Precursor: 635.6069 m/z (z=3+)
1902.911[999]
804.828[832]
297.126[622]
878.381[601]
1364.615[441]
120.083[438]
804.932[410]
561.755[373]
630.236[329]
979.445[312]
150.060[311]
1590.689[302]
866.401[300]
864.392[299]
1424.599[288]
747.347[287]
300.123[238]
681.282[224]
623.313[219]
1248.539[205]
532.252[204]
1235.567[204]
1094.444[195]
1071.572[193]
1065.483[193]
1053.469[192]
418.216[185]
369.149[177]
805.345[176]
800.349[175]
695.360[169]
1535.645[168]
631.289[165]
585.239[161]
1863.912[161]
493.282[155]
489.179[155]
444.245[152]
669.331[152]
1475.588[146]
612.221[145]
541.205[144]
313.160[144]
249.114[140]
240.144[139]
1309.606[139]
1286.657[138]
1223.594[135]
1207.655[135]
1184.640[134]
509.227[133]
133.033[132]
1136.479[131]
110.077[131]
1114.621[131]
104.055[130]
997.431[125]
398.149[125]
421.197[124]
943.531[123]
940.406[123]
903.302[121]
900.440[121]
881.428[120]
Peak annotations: {"104.055": "immonium M", "120.083": "immonium F", "150.060": "y_1", "297.126": "y_2", "300.123": "b_3", "369.149": "b_4-H2O", "541.205": "y_4", "561.755": "b_11²⁺", "612.221": "b_6-H2O", "630.236": "b_6", "747.347": "b_14²⁺", "800.349": "b_8", "804.828": "b_15²⁺", "878.381": "b_16²⁺", "1065.483": "b_10", "1235.567": "b_12", "1364.615": "b_13", "1475.588": "b_14-H2O", "1590.689": "b_15-H2O"}
Rank 1: PSDSQDLGQHGLEEDFM
Posterior probability: 0.99
PTMs: none
Calculated mass: 1903.7894 Da
Precursor error: +5.0 ppm
Matched intensity: 42%
Protein: Serglycin (SRGN, P10124)
Taxon: Homo sapiens
Precursor neutral mass: 1903.799 Da
Stretches of unproven order: P1-D3, S4-D6, L7-G8, Q9-H10

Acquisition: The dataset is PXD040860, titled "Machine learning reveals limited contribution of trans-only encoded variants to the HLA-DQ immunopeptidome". Organism(s): Homo sapiens. The sample: run type: fraction series; strain: IHW09093; material: HLA-homozygous B lymphoblastoid cells; medium: RPMI with 15% fetal bovine serum and sodium pyruvate; extract: HLA-DQ-bound peptides (SPVL3 antibody affinity eluate); fraction: RP-HPLC fraction 22. The spectra come from peptides that were not subjected to protease digestion. Instrument used: TripleTOF 5600.